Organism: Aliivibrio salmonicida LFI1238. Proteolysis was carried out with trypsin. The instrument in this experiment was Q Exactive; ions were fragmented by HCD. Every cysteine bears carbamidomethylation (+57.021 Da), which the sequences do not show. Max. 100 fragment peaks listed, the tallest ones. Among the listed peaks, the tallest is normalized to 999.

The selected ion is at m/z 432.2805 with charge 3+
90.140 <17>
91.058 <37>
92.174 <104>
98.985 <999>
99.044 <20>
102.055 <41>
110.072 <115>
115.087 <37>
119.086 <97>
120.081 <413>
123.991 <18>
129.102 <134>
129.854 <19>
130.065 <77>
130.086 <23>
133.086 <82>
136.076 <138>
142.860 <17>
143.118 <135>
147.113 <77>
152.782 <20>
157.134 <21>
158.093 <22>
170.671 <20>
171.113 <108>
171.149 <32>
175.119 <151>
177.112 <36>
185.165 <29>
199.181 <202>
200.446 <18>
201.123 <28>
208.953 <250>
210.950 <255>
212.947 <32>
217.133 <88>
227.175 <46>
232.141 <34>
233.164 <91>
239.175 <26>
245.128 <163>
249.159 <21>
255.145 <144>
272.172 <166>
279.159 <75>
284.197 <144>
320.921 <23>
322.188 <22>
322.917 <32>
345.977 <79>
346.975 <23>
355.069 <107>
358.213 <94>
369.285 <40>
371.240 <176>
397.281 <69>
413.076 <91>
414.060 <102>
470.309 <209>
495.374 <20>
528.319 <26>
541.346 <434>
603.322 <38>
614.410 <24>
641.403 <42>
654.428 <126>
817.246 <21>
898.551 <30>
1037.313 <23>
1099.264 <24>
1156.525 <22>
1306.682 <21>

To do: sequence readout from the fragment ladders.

With m/z 432.2805 and charge 3+, the precursor has a neutral mass of 1293.820 Da.

y series, read from the C-terminus, starting from water plus a proton (19.018):
y1 175.119: +156.101 = R
y2 272.172: +97.053 = P
y3 371.240: +99.068 = V
y4 470.309: +99.069 = V
y5 541.346: +71.037 = A
y6 654.428: +113.082 = L/I
y8 898.551: +244.123 = maybe F + P, or L/I + M; order not shown
Last y ion to whole peptide (MH+): 396.28 = an unread stretch

b ions: N-terminus first, starting mass one proton (1.007):
b2 227.175: +226.168 = maybe L/I + L/I
b3 284.197: +57.022 = G
b4 397.281: +113.084 = L/I
b6 641.403: +244.122 = maybe F + P, or L/I + M; order not shown

What the steps support is [226.168]GL[244.122]LAVVPR; they leave the rest open. L stands for leucine or isoleucine, which have the same mass.

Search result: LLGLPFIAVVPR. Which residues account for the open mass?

Gap 226.168 -> LL (226.168)
Gap 244.122 -> PF (244.121)
The peptide's calculated mass is 1293.817 Da.

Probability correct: 99%
What each peak is:
  120.081 F immonium
  158.093 y(1)-NH3
  175.119 y(1)
  199.181 a(2)
  227.175 b(2)
  255.145 y(2)-NH3
  272.172 y(2)
  284.197 b(3)
  358.213 int. LPF
  369.285 a(4)
  371.240 y(3)
  397.281 b(4)
  470.309 y(4)
  528.319 int. PFIAV
  541.346 y(5)
  641.403 b(6)
  654.428 y(6)
  898.551 y(8)